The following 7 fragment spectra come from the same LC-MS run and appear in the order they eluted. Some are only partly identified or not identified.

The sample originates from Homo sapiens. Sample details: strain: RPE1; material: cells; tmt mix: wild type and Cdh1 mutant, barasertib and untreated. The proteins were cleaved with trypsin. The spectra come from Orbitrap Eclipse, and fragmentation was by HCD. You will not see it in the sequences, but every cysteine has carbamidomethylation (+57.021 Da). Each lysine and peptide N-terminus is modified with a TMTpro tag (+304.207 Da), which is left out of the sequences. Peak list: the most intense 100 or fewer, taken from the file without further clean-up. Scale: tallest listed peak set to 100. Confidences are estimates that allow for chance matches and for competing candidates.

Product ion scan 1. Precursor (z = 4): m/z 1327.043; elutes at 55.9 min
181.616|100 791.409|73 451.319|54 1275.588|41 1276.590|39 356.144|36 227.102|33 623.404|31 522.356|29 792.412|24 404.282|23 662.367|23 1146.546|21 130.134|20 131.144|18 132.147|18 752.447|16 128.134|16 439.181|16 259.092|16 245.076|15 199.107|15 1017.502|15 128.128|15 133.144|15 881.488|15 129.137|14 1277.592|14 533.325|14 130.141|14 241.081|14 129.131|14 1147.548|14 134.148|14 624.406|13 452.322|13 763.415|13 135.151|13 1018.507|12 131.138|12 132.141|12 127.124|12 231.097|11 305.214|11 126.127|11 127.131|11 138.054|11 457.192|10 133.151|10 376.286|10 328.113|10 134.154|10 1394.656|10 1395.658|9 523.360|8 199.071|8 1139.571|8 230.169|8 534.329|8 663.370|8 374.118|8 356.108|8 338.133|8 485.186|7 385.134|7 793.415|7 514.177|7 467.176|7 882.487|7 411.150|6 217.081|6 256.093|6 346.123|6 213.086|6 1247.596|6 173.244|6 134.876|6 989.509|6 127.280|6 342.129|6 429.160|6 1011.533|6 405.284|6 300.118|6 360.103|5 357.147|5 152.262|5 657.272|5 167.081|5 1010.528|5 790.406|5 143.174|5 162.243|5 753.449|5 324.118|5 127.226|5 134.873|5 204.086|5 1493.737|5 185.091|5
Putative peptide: VEEEPEEEPEETAEDTTEDTEQDEDEEMDVGT(+79.97)DEEEETAK (leaning) or VEEEPEEEPEET(+79.97)AEDTTEDTEQDEDEEMDVGTDEEEETAK (doubtful) or VEEEPEEEPEETAEDT(+79.97)TEDTEQDEDEEMDVGTDEEEETAK (doubtful) or VEEEPEEEPEETAEDTTEDT(+79.97)EQDEDEEMDVGTDEEEETAK (doubtful)
Peak assignments for the first candidate: 126.127 reporter; 127.124 reporter; 127.131 reporter; 128.128 reporter; 128.134 reporter; 129.131 reporter; 129.137 reporter; 130.134 reporter; 130.141 reporter; 131.138 reporter; 131.144 reporter; 132.141 reporter; 132.147 reporter; 133.144 reporter; 133.151 reporter; 134.148 reporter; 134.154 reporter; 135.151 reporter; 305.214 tag ion; 328.113 int. EDT-H2O; 338.133 int. EEP-H2O; 346.123 int. EDT; 356.108 int. EDE-H2O; 356.144 int. EEP; 357.147 int. EEP 13C; 360.103 int. DED; 374.118 int. EDE; 376.286 a1; 404.282 b1; 405.284 b1 13C; 451.319 y1; 452.322 y1 13C; 457.192 int. PEET; 485.186 int. EEEP; 522.356 y2; 523.360 y2 13C; 533.325 b2; 534.329 b2 13C; 623.404 y3; 624.406 y3 13C; 657.272 int. PEETAE; 662.367 b3; 663.370 b3 13C; 752.447 y4; 753.449 y4 13C; 763.415 a4; 791.409 b4; 792.412 b4 13C; 793.415 b4 13C2; 881.488 y5; 882.487 y5 13C; 989.509 a6; 1010.528 y6; 1011.533 y6 13C; 1017.502 b6; 1018.507 b6 13C; 1139.571 y7; 1146.546 b7; 1147.548 b7 13C; 1247.596 a8; 1275.588 b8; 1276.590 b8 13C; 1277.592 b8 13C2; 1394.656 y10-H3PO4; 1395.658 y10-H3PO4 13C; 1493.737 y11-H3PO4

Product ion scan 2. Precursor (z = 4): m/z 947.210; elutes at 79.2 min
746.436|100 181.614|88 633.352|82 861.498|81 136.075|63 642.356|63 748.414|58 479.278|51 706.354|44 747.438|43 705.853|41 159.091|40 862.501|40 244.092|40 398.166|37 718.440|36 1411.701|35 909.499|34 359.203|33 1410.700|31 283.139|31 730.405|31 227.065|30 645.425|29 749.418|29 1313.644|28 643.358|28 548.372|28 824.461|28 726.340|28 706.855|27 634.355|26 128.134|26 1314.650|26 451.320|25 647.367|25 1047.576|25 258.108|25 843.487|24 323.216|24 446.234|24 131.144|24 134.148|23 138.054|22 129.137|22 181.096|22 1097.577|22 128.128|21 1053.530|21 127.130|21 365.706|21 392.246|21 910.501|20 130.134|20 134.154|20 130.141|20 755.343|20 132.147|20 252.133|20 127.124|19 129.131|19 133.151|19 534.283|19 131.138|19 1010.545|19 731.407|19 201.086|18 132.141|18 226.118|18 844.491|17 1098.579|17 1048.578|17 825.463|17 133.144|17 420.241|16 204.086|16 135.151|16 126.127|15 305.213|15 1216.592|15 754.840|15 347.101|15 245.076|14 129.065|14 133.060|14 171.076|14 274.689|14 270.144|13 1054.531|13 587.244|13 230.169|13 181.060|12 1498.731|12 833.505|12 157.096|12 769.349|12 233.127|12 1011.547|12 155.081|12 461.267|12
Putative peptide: SSPGLYTSPGQDSLQPTAVSPPYGGDIS(+79.97)PVSPSR (confident)
PTMs: phosphorylation on S28; Molecular formula: C156[13C]7H255N40[15N]2O59P; Backbone bonds with an ion: 11 of 33; Order not fixed by the main ion series: P3-G4, P9-S20, P21-S28, P29-V30, P32-R34
Peak assignments: 126.127 reporter; 127.124 reporter; 127.130 reporter; 128.128 reporter; 128.134 reporter; 129.131 reporter; 129.137 reporter; 130.134 reporter; 130.141 reporter; 131.138 reporter; 131.144 reporter; 132.141 reporter; 132.147 reporter; 133.144 reporter; 133.151 reporter; 134.148 reporter; 134.154 reporter; 135.151 reporter; 136.075 Imm-Y; 252.133 int. PTA-H2O; 270.144 int. PTA; 283.139 int. PGQ; 305.213 tag ion; 359.203 y3; 392.246 b1; 398.166 int. PGQD; 446.234 y4; 461.267 b2-H2O; 479.278 b2; 587.244 int. PPYGGD; 633.352 b4; 634.355 b4 13C; 642.356 y6; 643.358 y6 13C; 705.853 y14-H3PO4^2; 706.354 y14-H3PO4^2 13C; 706.855 y14-H3PO4^2 13C2; 718.440 a5; 746.436 b5; 747.438 b5 13C; 754.840 y14^2; 755.343 y14^2 13C; 824.461 y8-H3PO4; 825.463 y8-H3PO4 13C; 909.499 b6; 910.501 b6 13C; 1010.545 b7; 1011.547 b7 13C; 1053.530 y11-H3PO4; 1054.531 y11-H3PO4 13C; 1097.577 b8; 1098.579 b8 13C; 1216.592 y12-H3PO4; 1313.644 y13-H3PO4; 1314.650 y13-H3PO4 13C; 1410.700 y14-H3PO4; 1411.701 y14-H3PO4 13C

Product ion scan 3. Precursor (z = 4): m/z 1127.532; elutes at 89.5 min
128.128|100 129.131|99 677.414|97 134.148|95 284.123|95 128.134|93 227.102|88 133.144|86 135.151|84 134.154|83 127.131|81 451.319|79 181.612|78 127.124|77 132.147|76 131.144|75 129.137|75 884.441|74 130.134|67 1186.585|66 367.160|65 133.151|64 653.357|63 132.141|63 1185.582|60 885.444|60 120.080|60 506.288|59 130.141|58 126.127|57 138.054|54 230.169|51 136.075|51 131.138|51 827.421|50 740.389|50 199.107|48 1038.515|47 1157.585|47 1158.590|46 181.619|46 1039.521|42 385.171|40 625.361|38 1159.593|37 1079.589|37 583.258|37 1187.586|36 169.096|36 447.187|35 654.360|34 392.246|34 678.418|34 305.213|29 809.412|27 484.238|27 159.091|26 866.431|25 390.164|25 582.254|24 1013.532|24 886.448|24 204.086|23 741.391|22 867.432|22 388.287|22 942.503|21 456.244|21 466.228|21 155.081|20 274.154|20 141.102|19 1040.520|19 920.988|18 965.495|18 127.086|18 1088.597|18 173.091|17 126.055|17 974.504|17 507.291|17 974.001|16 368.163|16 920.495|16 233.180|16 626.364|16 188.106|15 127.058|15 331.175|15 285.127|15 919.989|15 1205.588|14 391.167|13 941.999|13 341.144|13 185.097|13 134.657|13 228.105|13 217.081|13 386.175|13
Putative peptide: SNFSSGPGFPEYGYPADTVWPAM(+15.99)EQVSSRPTS(+79.97)PEK (leaning) or SNFSSGPGFPEYGYPADTVWPAM(+15.99)EQVSSRPT(+79.97)SPEK (doubtful) or SNFSSGPGFPEYGYPADTVWPAM(+15.99)EQVSS(+79.97)RPTSPEK (doubtful)
Peak assignments for the first candidate: 120.080 Imm-F; 126.127 reporter; 127.124 reporter; 127.131 reporter; 128.128 reporter; 128.134 reporter; 129.131 reporter; 129.137 reporter; 130.134 reporter; 130.141 reporter; 131.138 reporter; 131.144 reporter; 132.141 reporter; 132.147 reporter; 133.144 reporter; 133.151 reporter; 134.148 reporter; 134.154 reporter; 135.151 reporter; 136.075 Imm-Y; 159.091 Imm-W; 284.123 int. PAD; 285.127 int. PAD 13C; 305.213 tag ion; 385.171 int. PADT; 386.175 int. PADT 13C; 390.164 int. PEY; 391.167 int. PEY 13C; 392.246 b1; 447.187 int. PEYG; 451.319 y1; 484.238 int. PADTV; 506.288 b2; 507.291 b2 13C; 625.361 a3; 626.364 a3 13C; 653.357 b3; 654.360 b3 13C; 677.414 y3; 678.418 y3 13C; 740.389 b4; 741.391 b4 13C; 809.412 b5-H2O; 827.421 b5; 866.431 b6-H2O; 867.432 b6-H2O 13C; 884.441 b6; 885.444 b6 13C; 886.448 b6 13C2; 1038.515 b8; 1039.521 b8 13C; 1040.520 b8 13C2; 1157.585 a9; 1158.590 a9 13C; 1159.593 a9 13C2; 1185.582 b9; 1186.585 b9 13C; 1187.586 b9 13C2

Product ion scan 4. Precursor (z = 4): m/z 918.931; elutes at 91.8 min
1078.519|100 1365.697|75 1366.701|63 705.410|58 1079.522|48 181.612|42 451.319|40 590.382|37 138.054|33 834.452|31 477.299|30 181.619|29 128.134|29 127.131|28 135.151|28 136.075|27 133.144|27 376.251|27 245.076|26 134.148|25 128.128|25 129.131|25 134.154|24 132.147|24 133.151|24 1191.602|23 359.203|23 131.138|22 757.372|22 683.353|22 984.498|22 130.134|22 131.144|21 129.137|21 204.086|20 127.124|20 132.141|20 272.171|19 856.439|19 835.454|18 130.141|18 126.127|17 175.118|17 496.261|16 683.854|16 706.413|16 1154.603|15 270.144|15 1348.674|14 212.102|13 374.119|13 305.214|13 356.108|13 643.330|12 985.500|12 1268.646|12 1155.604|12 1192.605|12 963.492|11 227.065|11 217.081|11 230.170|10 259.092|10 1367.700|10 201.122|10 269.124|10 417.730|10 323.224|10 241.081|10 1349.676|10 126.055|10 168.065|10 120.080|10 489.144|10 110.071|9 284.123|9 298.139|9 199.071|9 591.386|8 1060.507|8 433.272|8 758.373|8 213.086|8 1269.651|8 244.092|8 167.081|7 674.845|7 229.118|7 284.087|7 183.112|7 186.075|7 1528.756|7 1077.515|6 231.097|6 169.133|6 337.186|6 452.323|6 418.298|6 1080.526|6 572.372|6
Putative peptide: ATLDEEDLVDS(+79.97)LSEGDAYPNGLQVNFHSPR (tentative) or ATLDEEDLVDSLS(+79.97)EGDAYPNGLQVNFHSPR (tentative)
Peak assignments for the first candidate: 110.071 Imm-H; 120.080 Imm-F; 126.127 reporter; 127.124 reporter; 127.131 reporter; 128.128 reporter; 128.134 reporter; 129.131 reporter; 129.137 reporter; 130.134 reporter; 130.141 reporter; 131.138 reporter; 131.144 reporter; 132.141 reporter; 132.147 reporter; 133.144 reporter; 133.151 reporter; 134.148 reporter; 134.154 reporter; 135.151 reporter; 136.075 Imm-Y; 175.118 y1; 183.112 int. LS-H2O; 199.071 int. SE-H2O; 201.122 int. LS; 212.102 int. PN; 217.081 int. SE; 227.065 int. DE-H2O; 229.118 int. LD; 231.097 int. EE-CO; 241.081 int. EE-H2O; 244.092 int. GDA; 245.076 int. DE; 259.092 int. EE; 269.124 int. PNG; 272.171 y2; 305.214 tag ion; 356.108 int. DEE-H2O; 359.203 y3; 374.119 int. DEE; 376.251 b1; 477.299 b2; 489.144 int. DEED; 496.261 y4; 572.372 b3-H2O; 590.382 b3; 591.386 b3 13C; 643.330 y5; 674.845 y12-NH3^2; 683.353 y12^2; 683.854 y12^2 13C; 705.410 b4; 706.413 b4 13C; 757.372 y6; 758.373 y6 13C; 834.452 b5; 835.454 b5 13C; 856.439 y7; 963.492 b6; 984.498 y8; 985.500 y8 13C; 1060.507 b7-H2O; 1078.519 b7; 1079.522 b7 13C; 1080.526 b7 13C2; 1154.603 y10; 1155.604 y10 13C; 1191.602 b8; 1192.605 b8 13C; 1268.646 y11; 1269.651 y11 13C; 1348.674 y12-NH3; 1349.676 y12-NH3 13C; 1365.697 y12; 1366.701 y12 13C; 1367.700 y12 13C2; 1528.756 y13

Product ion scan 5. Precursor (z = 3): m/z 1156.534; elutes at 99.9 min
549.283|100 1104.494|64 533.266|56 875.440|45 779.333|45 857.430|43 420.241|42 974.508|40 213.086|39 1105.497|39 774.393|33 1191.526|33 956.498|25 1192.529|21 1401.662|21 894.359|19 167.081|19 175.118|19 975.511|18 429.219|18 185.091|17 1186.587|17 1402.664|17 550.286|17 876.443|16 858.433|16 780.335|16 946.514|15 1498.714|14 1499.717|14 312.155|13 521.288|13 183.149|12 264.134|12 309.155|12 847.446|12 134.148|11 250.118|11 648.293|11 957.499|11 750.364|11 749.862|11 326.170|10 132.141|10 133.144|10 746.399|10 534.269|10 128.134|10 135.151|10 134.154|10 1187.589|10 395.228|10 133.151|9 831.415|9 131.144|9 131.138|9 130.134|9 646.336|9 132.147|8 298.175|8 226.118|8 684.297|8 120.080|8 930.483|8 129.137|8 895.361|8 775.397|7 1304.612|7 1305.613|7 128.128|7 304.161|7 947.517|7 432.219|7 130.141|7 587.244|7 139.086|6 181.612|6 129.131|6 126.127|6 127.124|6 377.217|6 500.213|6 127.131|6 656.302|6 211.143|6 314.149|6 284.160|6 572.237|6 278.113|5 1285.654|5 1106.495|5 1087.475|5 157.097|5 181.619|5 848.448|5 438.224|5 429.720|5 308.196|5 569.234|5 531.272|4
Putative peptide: DEPQTVPDVPSFGES(+79.97)PPLSPIDMDTQER (leaning) or DEPQTVPDVPS(+79.97)FGESPPLSPIDMDTQER (doubtful)
Peak assignments for the first candidate: 120.080 Imm-F; 126.127 reporter; 127.124 reporter; 127.131 reporter; 128.128 reporter; 128.134 reporter; 129.131 reporter; 129.137 reporter; 130.134 reporter; 130.141 reporter; 131.138 reporter; 131.144 reporter; 132.141 reporter; 132.147 reporter; 133.144 reporter; 133.151 reporter; 134.148 reporter; 134.154 reporter; 135.151 reporter; 157.097 int. PS-CO; 167.081 int. PS-H2O; 175.118 y1; 183.149 int. PL-CO; 185.091 int. PS; 211.143 int. PL; 213.086 int. PD; 226.118 int. PQ; 284.160 int. VPS; 298.175 int. TVP; 304.161 y2; 308.196 int. PPL; 312.155 int. VPD; 326.170 int. PID; 395.228 int. PPLS; 420.241 b1; 432.219 y3; 521.288 a2; 531.272 b2-H2O; 533.266 y4; 534.269 y4 13C; 549.283 b2; 550.286 b2 13C; 572.237 int. PIDMD; 646.336 b3; 648.293 y5; 746.399 a4; 749.862 y13^2; 750.364 y13^2 13C; 774.393 b4; 775.397 b4 13C; 779.333 y6; 780.335 y6 13C; 847.446 a5; 848.448 a5 13C; 857.430 b5-H2O; 858.433 b5-H2O 13C; 875.440 b5; 876.443 b5 13C; 894.359 y7; 895.361 y7 13C; 946.514 a6; 947.517 a6 13C; 956.498 b6-H2O; 957.499 b6-H2O 13C; 974.508 b6; 975.511 b6 13C; 1087.475 y9-NH3; 1104.494 y9; 1105.497 y9 13C; 1106.495 y9 13C2; 1186.587 b8; 1187.589 b8 13C; 1191.526 y10; 1192.529 y10 13C; 1285.654 b9; 1304.612 y11; 1305.613 y11 13C; 1401.662 y12; 1402.664 y12 13C; 1498.714 y13; 1499.717 y13 13C

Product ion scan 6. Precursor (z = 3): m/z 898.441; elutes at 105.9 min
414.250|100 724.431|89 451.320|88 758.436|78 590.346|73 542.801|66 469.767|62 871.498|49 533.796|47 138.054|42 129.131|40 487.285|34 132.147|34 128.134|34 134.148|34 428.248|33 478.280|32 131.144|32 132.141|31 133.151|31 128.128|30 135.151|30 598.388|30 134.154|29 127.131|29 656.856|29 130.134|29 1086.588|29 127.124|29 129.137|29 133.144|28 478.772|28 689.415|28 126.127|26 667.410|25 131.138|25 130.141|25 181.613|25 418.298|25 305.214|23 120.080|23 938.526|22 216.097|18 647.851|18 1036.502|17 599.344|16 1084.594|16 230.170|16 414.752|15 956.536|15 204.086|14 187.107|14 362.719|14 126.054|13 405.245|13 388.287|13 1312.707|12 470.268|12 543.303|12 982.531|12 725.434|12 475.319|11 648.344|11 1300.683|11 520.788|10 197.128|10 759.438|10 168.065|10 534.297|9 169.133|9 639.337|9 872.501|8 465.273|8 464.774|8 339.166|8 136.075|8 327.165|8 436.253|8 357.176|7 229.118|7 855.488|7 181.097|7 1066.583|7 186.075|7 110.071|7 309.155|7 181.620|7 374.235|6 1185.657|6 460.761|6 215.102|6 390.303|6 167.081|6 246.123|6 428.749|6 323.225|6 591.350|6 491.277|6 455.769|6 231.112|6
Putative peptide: LGDVS(+79.97)PTQIDVSQFGS(+79.97)FK (confident)
PTMs: phosphorylation on S5 and phosphorylation on S16; Molecular formula: C102[13C]14H185N23[15N]4O41P2; Backbone bonds with an ion: 6 of 17; Order not fixed by the main ion series: S5-S16
Peak assignments: 120.080 Imm-F; 126.127 reporter; 127.124 reporter; 127.131 reporter; 128.128 reporter; 128.134 reporter; 129.131 reporter; 129.137 reporter; 130.134 reporter; 130.141 reporter; 131.138 reporter; 131.144 reporter; 132.141 reporter; 132.147 reporter; 133.144 reporter; 133.151 reporter; 134.148 reporter; 134.154 reporter; 135.151 reporter; 187.107 int. VS; 215.102 int. DV; 216.097 int. SQ; 229.118 int. ID; 305.214 tag ion; 309.155 int. PTQ-H2O; 327.165 int. PTQ; 357.176 int. QID; 362.719 y4-H3PO4^2; 390.303 a1; 418.298 b1; 436.253 y5-H3PO4^2; 451.320 y1; 475.319 b2; 590.346 b3; 591.350 b3 13C; 598.388 y2; 667.410 y3-H3PO4; 689.415 b4; 724.431 y4-H3PO4; 725.434 y4-H3PO4 13C; 758.436 b5-H3PO4; 759.438 b5-H3PO4 13C; 855.488 b6-H3PO4; 871.498 y5-H3PO4; 872.501 y5-H3PO4 13C; 956.536 b7-H3PO4; 1036.502 b7-H2O; 1084.594 b8-H3PO4; 1086.588 y7-H3PO4; 1185.657 y8-H3PO4; 1300.683 y9-H3PO4; 1312.707 b10-H3PO4

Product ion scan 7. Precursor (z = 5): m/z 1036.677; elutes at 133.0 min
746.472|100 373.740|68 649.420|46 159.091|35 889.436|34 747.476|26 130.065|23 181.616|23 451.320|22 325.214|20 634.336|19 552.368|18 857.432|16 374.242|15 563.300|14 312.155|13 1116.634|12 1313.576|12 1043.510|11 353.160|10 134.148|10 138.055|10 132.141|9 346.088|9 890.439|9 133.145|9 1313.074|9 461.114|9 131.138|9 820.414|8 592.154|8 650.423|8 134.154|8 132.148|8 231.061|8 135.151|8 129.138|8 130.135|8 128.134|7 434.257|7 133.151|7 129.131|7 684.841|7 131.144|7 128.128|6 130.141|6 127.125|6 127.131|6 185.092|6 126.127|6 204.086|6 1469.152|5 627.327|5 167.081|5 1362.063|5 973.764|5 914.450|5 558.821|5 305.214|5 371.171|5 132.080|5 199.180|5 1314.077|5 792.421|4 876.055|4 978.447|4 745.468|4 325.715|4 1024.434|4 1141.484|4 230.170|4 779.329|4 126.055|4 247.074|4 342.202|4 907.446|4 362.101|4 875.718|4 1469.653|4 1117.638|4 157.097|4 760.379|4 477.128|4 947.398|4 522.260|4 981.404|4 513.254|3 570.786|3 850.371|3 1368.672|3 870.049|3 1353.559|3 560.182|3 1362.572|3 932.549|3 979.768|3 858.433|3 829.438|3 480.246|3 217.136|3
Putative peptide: EEAWS(+79.97)PGPLDSEDQQMASHENPVDILIMDDDDVPSWPPTK (fairly confident)
PTMs: phosphorylation on S5; Molecular formula: C210[13C]14H339N50[15N]4O80PS2; Backbone bonds with an ion: 12 of 39; Order not fixed by the main ion series: S5-G7, P8-N21, P22-V33, P34-S35
Peak assignments: 126.127 reporter; 127.125 reporter; 127.131 reporter; 128.128 reporter; 128.134 reporter; 129.131 reporter; 129.138 reporter; 130.135 reporter; 130.141 reporter; 131.138 reporter; 131.144 reporter; 132.141 reporter; 132.148 reporter; 133.145 reporter; 133.151 reporter; 134.148 reporter; 134.154 reporter; 135.151 reporter; 157.097 int. PS-CO; 159.091 Imm-W; 167.081 int. PS-H2O; 185.092 int. PS; 231.061 int. DD; 247.074 int. MD; 305.214 tag ion; 312.155 int. PVD; 325.214 y3^2; 325.715 y3^2 13C; 342.202 int. DIL; 346.088 int. DDD; 353.160 int. PSW-H2O; 362.101 int. MDD; 371.171 int. PSW; 373.740 y4^2; 374.242 y4^2 13C; 434.257 b1; 451.320 y1; 461.114 int. DDDD; 477.128 int. MDDD; 480.246 int. PGPLD; 552.368 y2; 558.821 y7^2; 563.300 b2; 634.336 b3; 649.420 y3; 650.423 y3 13C; 746.472 y4; 747.476 y4 13C; 792.421 a4; 820.414 b4; 889.436 b5-H3PO4; 890.439 b5-H3PO4 13C; 932.549 y5; 1043.510 b7-H3PO4; 1116.634 y7; 1117.638 y7 13C; 1141.484 b7; 1313.074 b21-H3PO4^2; 1313.576 b21-H3PO4^2 13C; 1314.077 b21-H3PO4^2 13C2; 1353.559 b21-NH3^2; 1362.063 b21^2; 1362.572 b21^2 13C; 1368.672 b10-H3PO4